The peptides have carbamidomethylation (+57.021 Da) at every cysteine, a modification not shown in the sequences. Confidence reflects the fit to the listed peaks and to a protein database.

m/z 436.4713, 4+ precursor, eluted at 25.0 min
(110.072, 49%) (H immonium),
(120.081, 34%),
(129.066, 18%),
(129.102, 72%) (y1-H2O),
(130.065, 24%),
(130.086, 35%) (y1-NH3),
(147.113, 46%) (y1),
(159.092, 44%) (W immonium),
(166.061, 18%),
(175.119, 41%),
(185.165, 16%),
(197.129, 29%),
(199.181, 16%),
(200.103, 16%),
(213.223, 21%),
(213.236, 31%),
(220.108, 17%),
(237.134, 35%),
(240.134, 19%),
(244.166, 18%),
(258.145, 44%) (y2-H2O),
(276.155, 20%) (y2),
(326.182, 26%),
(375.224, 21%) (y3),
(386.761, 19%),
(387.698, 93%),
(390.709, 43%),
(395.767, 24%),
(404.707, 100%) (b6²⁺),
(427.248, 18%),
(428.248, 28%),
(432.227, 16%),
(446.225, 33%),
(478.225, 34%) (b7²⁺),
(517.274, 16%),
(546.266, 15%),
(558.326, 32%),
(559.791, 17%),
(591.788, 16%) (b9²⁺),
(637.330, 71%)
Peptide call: RKEQEHM[+15.9949]INWVEK 99%
Chemical formula: C75H119N23O23S
Cleavages seen: 6 of 12
From protein: ATP synthase peripheral stalk subunit b, mitochondrial (ATP5PB, P24539)
Protein positions: 209-221
Taxon: Homo sapiens
Observed mass: 1741.856 Da
Residues the ladder does not order: R1-H6, I8-N9

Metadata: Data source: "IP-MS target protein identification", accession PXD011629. Conditions of this sample: material: SDS-PAGE gel band of immunoprecipitate; treatment: immunoprecipitation with monoclonal antibody; extract: antibody pull-down, in-gel digest. The enzyme used for digestion was trypsin. Peptides were fragmented with HCD.